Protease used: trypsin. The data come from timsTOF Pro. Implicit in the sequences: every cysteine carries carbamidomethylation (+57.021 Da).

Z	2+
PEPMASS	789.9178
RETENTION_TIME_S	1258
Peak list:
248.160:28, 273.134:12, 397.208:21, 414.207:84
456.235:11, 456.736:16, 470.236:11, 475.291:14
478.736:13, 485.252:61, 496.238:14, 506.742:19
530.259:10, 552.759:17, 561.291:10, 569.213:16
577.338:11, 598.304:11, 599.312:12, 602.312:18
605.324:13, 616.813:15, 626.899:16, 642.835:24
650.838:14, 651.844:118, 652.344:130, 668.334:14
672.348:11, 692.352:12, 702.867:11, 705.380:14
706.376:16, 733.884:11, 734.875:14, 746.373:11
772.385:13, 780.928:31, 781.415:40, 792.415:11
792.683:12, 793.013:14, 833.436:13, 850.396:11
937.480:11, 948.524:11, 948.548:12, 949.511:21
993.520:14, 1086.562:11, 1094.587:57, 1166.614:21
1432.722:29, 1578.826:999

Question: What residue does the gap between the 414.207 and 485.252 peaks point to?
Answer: The gap amounts to 71.045; the matching residue is alanine (A) at residue mass 71.037.

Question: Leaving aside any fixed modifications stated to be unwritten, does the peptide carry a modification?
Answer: No, nothing to report.

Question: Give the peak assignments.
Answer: 248.160 [y2 +TK], 475.291 [y5 +GAV], 705.380 [y7 +ET], 1094.587 [y10 +FNK], 651.844 [y12(2+) +HA], 414.207 [b3 +LYH], 485.252 [b4 +A], 746.373 [b6 +FN], 616.813 [b11(2+)], 1432.722 [b13 +VT], 642.835 [y12-18(2+)], 781.415 [parent-17(2+)], 1578.826 [parent], 652.344 [y12(2+) isotope]

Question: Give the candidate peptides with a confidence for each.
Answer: LYHAFNKETGAVTK
Estimated probability: 99%
Competing matches: none

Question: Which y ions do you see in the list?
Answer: y2, y5, y7, y10 and y12.

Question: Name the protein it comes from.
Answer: Ribonucleoside-diphosphate reductase subunit beta (CCNA_00261, A0A0H3C4U9), residues 211 to 224.

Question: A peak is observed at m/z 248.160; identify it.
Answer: You are looking at y2 at m/z 248.160, which corresponds to the last 2 residues (TK), charge 1+.